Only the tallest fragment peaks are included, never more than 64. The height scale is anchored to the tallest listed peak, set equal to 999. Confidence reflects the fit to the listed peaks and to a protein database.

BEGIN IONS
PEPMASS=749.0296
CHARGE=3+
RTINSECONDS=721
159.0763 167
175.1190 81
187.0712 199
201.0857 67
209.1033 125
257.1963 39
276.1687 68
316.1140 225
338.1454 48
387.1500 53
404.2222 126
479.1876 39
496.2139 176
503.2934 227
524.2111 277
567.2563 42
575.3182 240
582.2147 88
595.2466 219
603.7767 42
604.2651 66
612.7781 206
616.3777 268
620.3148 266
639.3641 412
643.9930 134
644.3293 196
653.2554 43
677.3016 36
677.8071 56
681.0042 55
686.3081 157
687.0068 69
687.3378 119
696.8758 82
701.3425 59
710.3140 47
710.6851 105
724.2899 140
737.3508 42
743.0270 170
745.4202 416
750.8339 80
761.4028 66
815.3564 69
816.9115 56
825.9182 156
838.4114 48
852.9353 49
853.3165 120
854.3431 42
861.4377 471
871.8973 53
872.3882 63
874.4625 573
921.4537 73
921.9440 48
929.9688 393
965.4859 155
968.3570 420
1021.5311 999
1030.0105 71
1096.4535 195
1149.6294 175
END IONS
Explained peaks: 159.0763 a_2, 175.1190 y_1, 187.0712 b_2, 201.0857 internal-AE, 209.1033 internal-AH, 257.1963 internal-KK, 276.1687 y_2, 316.1140 b_3, 338.1454 internal-EAH, 387.1500 b_4, 404.2222 y_3, 496.2139 a_5, 503.2934 y_4, 524.2111 b_5, 567.2563 a_6, 575.3182 y_9 2+, 595.2466 b_6, 603.7767 b_11-H2O 2+, 604.2651 b_11-NH3 2+, 612.7781 b_11 2+, 616.3777 y_5, 639.3641 y_10 2+, 643.9930 y_16 3+, 644.3293 y_16 3+ M+1, 677.3016 b_12-H2O 2+, 677.8071 b_12-H2O 2+ M+1, 686.3081 b_12 2+, 687.0068 y_17 3+, 687.3378 y_17 3+ M+1, 696.8758 y_11 2+, 710.6851 y_18 3+, 724.2899 b_7, 743.0270 parent-H2O 3+, 745.4202 y_6, 750.8339 b_13 2+, 761.4028 y_12 2+, 815.3564 b_14 2+, 816.9115 y_13-H2O 2+, 825.9182 y_13 2+, 861.4377 y_14 2+, 871.8973 b_15 2+, 874.4625 y_7, 921.4537 y_15-NH3 2+, 929.9688 y_15 2+, 965.4859 y_16 2+, 968.3570 b_9, 1021.5311 y_8, 1030.0105 y_17 2+, 1096.4535 b_10, 1149.6294 y_9
Candidate: DAEAHAEEDKKFEELVQTR
Estimated probability: 99%
Elemental formula: C95H149N27O36
Calculated mass: 2244.0659 Da
Precursor error: +0.5 ppm
Bonds covered: 18 of 18
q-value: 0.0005
Residues the ladder does not order: none

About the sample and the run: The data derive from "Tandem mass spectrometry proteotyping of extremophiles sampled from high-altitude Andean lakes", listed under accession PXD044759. Recorded for this sample: organism: unclassified Chromatiaceae bacterium; strain: isolate SS13; material: cells. Digestion protease: trypsin. Note that the instrument was Q Exactive HF.